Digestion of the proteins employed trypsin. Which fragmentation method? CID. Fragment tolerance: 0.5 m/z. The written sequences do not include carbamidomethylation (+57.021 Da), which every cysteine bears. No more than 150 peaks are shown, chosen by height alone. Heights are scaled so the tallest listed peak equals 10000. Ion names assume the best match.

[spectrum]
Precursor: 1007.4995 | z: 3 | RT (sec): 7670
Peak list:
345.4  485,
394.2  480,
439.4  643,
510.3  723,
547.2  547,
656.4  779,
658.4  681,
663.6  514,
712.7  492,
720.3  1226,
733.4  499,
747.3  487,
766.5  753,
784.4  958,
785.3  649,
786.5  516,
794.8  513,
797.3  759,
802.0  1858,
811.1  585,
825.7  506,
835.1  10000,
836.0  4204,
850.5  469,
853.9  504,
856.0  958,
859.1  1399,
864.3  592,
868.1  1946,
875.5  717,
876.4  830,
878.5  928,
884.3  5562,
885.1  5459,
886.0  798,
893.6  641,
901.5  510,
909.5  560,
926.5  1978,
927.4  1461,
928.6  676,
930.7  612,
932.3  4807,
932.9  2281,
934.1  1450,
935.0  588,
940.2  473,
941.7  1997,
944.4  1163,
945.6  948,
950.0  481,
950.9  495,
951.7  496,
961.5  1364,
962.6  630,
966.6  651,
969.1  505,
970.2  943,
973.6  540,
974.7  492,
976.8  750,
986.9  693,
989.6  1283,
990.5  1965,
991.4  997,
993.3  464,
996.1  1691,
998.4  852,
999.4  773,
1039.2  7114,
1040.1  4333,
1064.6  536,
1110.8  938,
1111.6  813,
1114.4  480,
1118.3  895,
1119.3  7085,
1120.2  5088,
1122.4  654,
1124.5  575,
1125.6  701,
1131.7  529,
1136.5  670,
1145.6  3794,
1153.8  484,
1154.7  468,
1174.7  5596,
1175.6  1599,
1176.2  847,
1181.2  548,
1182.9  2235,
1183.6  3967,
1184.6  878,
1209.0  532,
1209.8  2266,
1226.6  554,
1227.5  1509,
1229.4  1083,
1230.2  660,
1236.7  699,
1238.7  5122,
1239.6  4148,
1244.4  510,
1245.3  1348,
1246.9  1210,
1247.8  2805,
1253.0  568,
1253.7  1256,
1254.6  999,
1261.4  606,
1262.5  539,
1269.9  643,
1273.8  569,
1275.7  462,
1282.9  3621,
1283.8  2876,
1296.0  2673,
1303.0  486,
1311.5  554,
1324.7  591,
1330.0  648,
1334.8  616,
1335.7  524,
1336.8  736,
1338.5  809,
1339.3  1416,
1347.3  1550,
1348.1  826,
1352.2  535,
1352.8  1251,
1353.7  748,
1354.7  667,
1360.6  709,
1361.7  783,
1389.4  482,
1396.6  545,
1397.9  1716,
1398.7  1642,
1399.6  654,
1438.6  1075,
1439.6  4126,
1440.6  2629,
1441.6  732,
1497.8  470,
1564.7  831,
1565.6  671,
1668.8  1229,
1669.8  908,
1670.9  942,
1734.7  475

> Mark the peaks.
y6: 658.4
y9: 961.5
y14: 1668.8
y14++: 835.1
y15++: 884.3
y17++: 990.5
y18++: 1039.2
y19++: 1119.3
y22++: 1282.9
y23++: 1347.3
y24++: 1397.9
y24+++: 932.3
b6: 656.4
b7: 784.4
b8: 944.4
b11: 1253.7
b12: 1352.8
b5-H2O: 510.3
b21++ or y21++: 1246.9
y9 M+1: 962.6
b11 M+1: 1254.6
b12 M+1: 1353.7
y14 M+1: 1669.8

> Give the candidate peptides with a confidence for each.
LLTEAQQCPIVVPFYHYGMDEALPTK (0.99)

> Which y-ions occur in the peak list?
y6, y9, y14, y15, y17, y18, y19, y22, y23 and y24.

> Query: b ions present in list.
b6, b7, b8, b11 and b12.

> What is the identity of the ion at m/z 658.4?
That peak, m/z 658.4, is y6: the last 6 residues (EALPTK), charge 1+.